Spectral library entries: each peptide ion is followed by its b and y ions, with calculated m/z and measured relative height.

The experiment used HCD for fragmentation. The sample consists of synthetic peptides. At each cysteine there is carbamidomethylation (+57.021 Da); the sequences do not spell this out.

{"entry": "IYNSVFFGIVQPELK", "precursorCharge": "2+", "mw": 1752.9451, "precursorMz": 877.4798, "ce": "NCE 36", "peakList": {"147.113": [60, "y1"],"260.197": [270, "y2"],"277.155": [280, "b2"],"389.239": [60, "y3"],"391.198": [110, "b3"],"478.230": [60, "b4"],"486.292": [1000, "y4"],"614.351": [60, "y5"],"713.419": [130, "y6"],"826.503": [40, "y7"],"883.525": [190, "y8"],"1030.593": [130, "y9"],"1177.662": [170, "y10"],"1276.730": [20, "y11"],"1363.762": [20, "y12"]}}

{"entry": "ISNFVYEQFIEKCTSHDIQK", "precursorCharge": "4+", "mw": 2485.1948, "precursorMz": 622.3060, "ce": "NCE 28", "peakList": {"147.113": [60, "y1"],"201.123": [200, "b2"],"243.129": [20, "y6+++"],"275.171": [40, "y2"],"315.166": [70, "b3"],"388.255": [50, "y3"],"462.235": [50, "b4"],"503.282": [20, "y4"],"545.272": [10, "y13+++"],"558.777": [60, "y9++"],"561.303": [20, "b5"],"588.286": [30, "y14+++"],"623.298": [100, "y10++"],"640.341": [30, "y5"],"642.640": [270, "y15+++"],"675.663": [240, "y16+++"],"679.840": [110, "y11++"],"724.366": [40, "b6"],"724.686": [180, "y17+++"],"727.373": [40, "y6"],"753.375": [190, "y12++"],"762.700": [80, "y18+++"],"780.704": [20, "b19+++"],"791.711": [160, "y19+++"],"817.404": [200, "y13++"],"828.421": [20, "y7"],"881.925": [280, "y14++"],"963.457": [1000, "y15++"],"988.452": [30, "y8"],"1012.991": [450, "y16++"],"1086.525": [110, "y17++"],"1116.547": [20, "y9"],"1245.589": [20, "y10"]}}

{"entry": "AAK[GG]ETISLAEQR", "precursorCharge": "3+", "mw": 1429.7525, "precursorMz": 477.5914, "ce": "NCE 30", "peakList": {"143.081": [30, "b2"],"175.119": [80, "y1"],"252.132": [20, "y4++"],"303.178": [260, "y2"],"308.158": [20, "b5++"],"308.674": [30, "y5++"],"352.190": [20, "y6++"],"385.219": [80, "b3"],"432.220": [290, "y3"],"503.257": [1000, "y4"],"514.262": [50, "b4"],"615.310": [230, "b5"],"616.341": [340, "y5"],"644.846": [20, "y10++"],"703.373": [830, "y6"],"728.394": [80, "b6"],"815.426": [90, "b7"],"816.457": [60, "y7"],"917.505": [20, "y8"]}}

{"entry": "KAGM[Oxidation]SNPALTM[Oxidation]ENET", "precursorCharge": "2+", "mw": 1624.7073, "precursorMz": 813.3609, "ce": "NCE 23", "peakList": {"200.139": [20, "b2"],"249.108": [20, "y2"],"363.151": [90, "y3"],"404.196": [30, "b4"],"491.228": [50, "b5"],"492.194": [120, "y4"],"494.250": [20, "b10++"],"567.768": [30, "b11++"],"605.271": [410, "b6"],"632.289": [80, "b12++"],"639.229": [120, "y5"],"689.310": [180, "b13++"],"702.324": [10, "b7"],"740.277": [310, "y6"],"753.832": [1000, "b14++"],"773.361": [360, "b8"],"853.361": [110, "y7"],"886.445": [730, "b9"],"987.493": [240, "b10"],"1021.451": [230, "y9"],"1134.528": [130, "b11"],"1135.494": [50, "y10"],"1263.571": [100, "b12"],"1377.614": [30, "b13"]}}

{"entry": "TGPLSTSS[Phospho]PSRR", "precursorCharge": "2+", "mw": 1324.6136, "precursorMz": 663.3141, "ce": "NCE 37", "peakList": {"159.076": [140, "b2"],"175.119": [1000, "y1"],"256.129": [830, "b3"],"369.213": [140, "b4"],"456.245": [110, "b5"],"515.305": [560, "y4"],"769.335": [70, "y6"],"870.383": [110, "y7"],"957.415": [240, "y8"]}}

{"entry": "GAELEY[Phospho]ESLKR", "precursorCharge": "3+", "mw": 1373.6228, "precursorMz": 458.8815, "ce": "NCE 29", "peakList": {"129.066": [460, "b2"],"175.119": [370, "y1"],"252.169": [40, "y4++"],"258.108": [190, "b3"],"303.214": [180, "y2"],"316.690": [30, "y5++"],"416.298": [40, "y3"],"438.205": [420, "y6++"],"502.726": [650, "y7++"],"503.330": [280, "y4"],"559.268": [1000, "y8++"],"623.789": [160, "y9++"],"632.373": [170, "y5"],"875.402": [310, "y6"],"1004.445": [210, "y7"]}}

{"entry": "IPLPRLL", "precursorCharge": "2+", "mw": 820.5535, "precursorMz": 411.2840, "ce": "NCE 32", "peakList": {"211.144": [190, "b2"],"249.674": [10, "y4++"],"354.742": [100, "y6++"],"401.287": [10, "y3"],"498.340": [1000, "y4"],"611.424": [250, "y5"],"708.477": [410, "y6"]}}

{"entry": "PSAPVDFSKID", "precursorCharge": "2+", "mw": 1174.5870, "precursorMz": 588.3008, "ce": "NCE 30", "peakList": {"185.092": [581, "b2"],"247.129": [258, "y2"],"256.129": [720, "b3"],"353.182": [75, "b4"],"375.224": [194, "y3"],"452.250": [86, "b5"],"460.740": [613, "y8++"],"462.256": [172, "y4"],"465.240": [75, "b9++"],"496.258": [269, "y9++"],"521.782": [247, "b10++"],"567.277": [194, "b6"],"609.324": [237, "y5"],"714.346": [86, "b7"],"724.351": [312, "y6"],"801.378": [161, "b8"],"823.420": [140, "y7"],"920.472": [1000, "y8"],"929.473": [194, "b9"],"991.509": [333, "y9"],"1078.542": [333, "y10"]}}

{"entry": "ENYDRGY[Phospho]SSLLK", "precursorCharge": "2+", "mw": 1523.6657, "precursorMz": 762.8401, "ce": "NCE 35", "peakList": {"147.113": [1000, "y1"],"244.093": [80, "b2"],"260.197": [690, "y2"],"373.281": [70, "y3"],"502.252": [60, "y8++"],"547.345": [50, "y5"],"678.284": [60, "b5"],"698.319": [50, "y11++"],"978.335": [80, "b7"],"1152.399": [340, "b9"],"1265.483": [320, "b10"],"1378.568": [200, "b11"]}}

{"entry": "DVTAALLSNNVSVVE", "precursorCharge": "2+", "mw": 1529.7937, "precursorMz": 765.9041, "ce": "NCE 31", "peakList": {"148.060": [420, "y1"],"215.103": [180, "b2"],"247.129": [1000, "y2"],"316.150": [170, "b3"],"346.197": [30, "y3"],"387.187": [210, "b4"],"433.229": [40, "y4"],"458.225": [570, "b5"],"571.309": [460, "b6"],"684.393": [270, "b7"],"771.425": [80, "b8"],"847.416": [10, "y8"],"999.511": [110, "b10"],"1098.579": [130, "b11"],"1185.611": [20, "b12"]}}

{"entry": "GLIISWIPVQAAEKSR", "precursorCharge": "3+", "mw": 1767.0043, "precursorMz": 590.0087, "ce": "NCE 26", "peakList": {"171.113": [80, "b2"],"284.197": [420, "b3"],"390.246": [20, "y3"],"395.214": [20, "y7++"],"397.281": [60, "b4"],"484.313": [40, "b5"],"493.275": [710, "y9++"],"549.817": [310, "y10++"],"590.326": [290, "y5"],"642.857": [270, "y11++"],"661.363": [50, "y6"],"686.373": [1000, "y12++"],"742.915": [610, "y13++"],"789.421": [50, "y7"],"799.457": [140, "y14++"],"888.490": [30, "y8"],"985.543": [640, "y9"],"1098.627": [20, "y10"]}}

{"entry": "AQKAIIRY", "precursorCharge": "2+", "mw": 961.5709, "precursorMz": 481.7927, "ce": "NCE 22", "peakList": {"182.081": [40, "y1"],"200.103": [530, "b2"],"328.198": [120, "b3"],"338.182": [60, "y2"],"382.245": [680, "y6++"],"391.256": [230, "b7++"],"399.235": [150, "b4"],"446.274": [160, "y7++"],"451.266": [170, "y3"],"512.319": [90, "b5"],"564.350": [300, "y4"],"625.403": [40, "b6"],"635.388": [1000, "y5"],"763.482": [980, "y6"]}}

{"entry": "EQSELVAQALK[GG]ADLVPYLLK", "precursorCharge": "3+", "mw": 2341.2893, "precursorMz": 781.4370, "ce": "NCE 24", "peakList": {"258.108": [240, "b2"],"633.397": [840, "y5"],"637.379": [410, "y10++"],"686.336": [190, "b6"],"693.921": [230, "y11++"],"732.465": [280, "y6"],"793.469": [230, "y13++"],"828.988": [760, "y14++"],"845.549": [270, "y7"],"878.522": [810, "y15++"],"935.064": [570, "y16++"],"960.576": [530, "y8"],"999.585": [310, "y17++"],"1031.614": [550, "y9"],"1043.101": [1000, "y18++"],"1069.552": [200, "b10"]}}